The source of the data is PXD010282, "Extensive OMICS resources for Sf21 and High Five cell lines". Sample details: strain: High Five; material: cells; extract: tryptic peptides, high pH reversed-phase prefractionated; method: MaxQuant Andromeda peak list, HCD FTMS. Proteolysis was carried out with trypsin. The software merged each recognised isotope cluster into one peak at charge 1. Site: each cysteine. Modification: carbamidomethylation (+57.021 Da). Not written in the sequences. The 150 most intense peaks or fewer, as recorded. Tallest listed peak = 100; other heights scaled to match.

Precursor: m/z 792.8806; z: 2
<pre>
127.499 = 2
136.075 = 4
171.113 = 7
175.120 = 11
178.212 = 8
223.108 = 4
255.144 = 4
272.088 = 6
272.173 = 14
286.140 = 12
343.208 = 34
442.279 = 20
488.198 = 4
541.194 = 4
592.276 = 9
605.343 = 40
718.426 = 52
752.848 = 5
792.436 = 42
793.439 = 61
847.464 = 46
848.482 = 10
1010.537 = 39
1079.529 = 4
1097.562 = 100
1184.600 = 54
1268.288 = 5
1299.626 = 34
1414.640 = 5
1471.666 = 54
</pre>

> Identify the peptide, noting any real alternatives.
IGDN(+0.98)SSYELYVAPR
Confidence: 99%

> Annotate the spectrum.
136.075 (Imm-Y), 171.113 (b2), 175.120 (y1), 255.144 (y2-NH3), 272.173 (y2), 286.140 (b3), 343.208 (y3), 442.279 (y4), 488.198 (b5), 605.343 (y5), 718.426 (y6), 847.464 (y7), 1010.537 (y8), 1097.562 (y9), 1184.600 (y10), 1299.626 (y11), 1414.640 (y12), 1471.666 (y13)

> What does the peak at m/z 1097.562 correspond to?
The ion y9 accounts for m/z 1097.562: the last 9 residues (SYELYVAPR), charge 1+.

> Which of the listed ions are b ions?
b2, b3 and b5.

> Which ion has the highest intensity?
m/z: 1097.562 | Ion: y9 | Description: the last 9 residues (SYELYVAPR), charge 1+

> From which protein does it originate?
Coatomer subunit alpha (LOC113495443, A0A7E5VNQ1, Trichoplusia ni), residues 390 to 403.